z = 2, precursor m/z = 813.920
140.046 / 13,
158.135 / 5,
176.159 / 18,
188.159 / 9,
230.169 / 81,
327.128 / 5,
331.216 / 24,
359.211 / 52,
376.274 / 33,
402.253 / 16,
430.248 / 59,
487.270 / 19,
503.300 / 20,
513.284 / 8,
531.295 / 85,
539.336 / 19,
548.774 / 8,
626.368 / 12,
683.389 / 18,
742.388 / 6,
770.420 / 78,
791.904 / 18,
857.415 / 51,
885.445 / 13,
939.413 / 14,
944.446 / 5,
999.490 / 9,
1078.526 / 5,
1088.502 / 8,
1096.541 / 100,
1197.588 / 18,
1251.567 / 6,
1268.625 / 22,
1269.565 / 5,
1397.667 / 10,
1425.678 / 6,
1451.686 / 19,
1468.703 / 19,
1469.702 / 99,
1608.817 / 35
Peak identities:
- 230.17: tag ion
- 327.13: int. PND
- 331.22: a1
- 359.21: b1
- 376.27: y1
- 402.25: a2
- 430.25: b2
- 503.30: a3
- 513.28: b3-H2O
- 531.30: b3
- 539.34: y2
- 548.77: y8++
- 626.37: y3
- 683.39: y4
- 742.39: b5
- 770.42: y5
- 857.42: b6
- 885.45: y6
- 944.45: b7
- 999.49: y7
- 1078.53: y8-H2O
- 1088.50: b9
- 1096.54: y8
- 1197.59: y9
- 1251.57: b10
- 1268.63: y10
Call: [TMT6plex]-EATPNDSGSYK[TMT6plex]
Confidence: 99%
Mods: a TMT 6/10/11-plex tag on the N-terminus and a TMT 6/10/11-plex tag on K11
Share of listed intensity explained: 72%
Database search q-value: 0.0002
From protein: Ig-like domain-containing protein (NEMVEDRAFT_v1g80763, A7RGM1)
Location: 322-332
Protein's organism: Nematostella vectensis
Observed mass: 1625.825 Da

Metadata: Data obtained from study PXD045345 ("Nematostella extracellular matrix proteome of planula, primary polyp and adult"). The sample derives from Nematostella vectensis. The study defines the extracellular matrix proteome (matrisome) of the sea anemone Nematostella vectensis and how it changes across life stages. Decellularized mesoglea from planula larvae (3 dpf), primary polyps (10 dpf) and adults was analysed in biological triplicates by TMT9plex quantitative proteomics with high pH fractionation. Recorded for this sample: material: decellularized mesoglea (extracellular matrix). Proteolysis: trypsin. The measurements were made on Q Exactive.